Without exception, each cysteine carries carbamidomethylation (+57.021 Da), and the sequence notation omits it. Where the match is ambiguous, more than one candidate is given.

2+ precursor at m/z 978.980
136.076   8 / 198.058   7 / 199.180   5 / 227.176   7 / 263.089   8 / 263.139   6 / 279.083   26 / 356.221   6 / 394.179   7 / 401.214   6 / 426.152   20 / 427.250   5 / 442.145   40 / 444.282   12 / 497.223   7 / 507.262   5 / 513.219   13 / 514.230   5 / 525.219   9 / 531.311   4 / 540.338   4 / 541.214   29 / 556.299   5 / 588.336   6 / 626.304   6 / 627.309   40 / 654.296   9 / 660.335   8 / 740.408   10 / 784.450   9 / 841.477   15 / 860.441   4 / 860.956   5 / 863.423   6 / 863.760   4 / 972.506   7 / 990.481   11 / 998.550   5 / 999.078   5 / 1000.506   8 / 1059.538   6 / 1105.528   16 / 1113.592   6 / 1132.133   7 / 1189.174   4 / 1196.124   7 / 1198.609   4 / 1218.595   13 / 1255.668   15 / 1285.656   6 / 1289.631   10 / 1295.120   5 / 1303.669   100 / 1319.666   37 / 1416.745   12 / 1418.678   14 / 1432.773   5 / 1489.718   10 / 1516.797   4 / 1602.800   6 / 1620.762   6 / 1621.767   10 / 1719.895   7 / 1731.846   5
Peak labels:
136.076 imm. Y
263.139 YV internal
279.083 b2
394.179 MYV internal
427.250 y4-NH3
442.145 b3
444.282 y4
507.262 MYVI internal
513.219 a4
531.311 y5
541.214 b4
588.336 y6
626.304 a5
654.296 b5
784.450 y8
841.477 y9
972.506 y10
1059.538 y11
1285.656 y13-H2O
1303.669 y13
1416.745 y14
Call: M[+15.9949]MYVIPFSMGPVGSPLSK
How sure: 45%
Next best: MM[+15.9949]YVIPFSMGPVGSPLSK 45%
Same sequence; the site is what is uncertain.
Measured neutral mass: 1955.945 Da

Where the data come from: Proteins were cut into peptides with trypsin. Fragmentation: HCD; instrument: Q Exactive HF.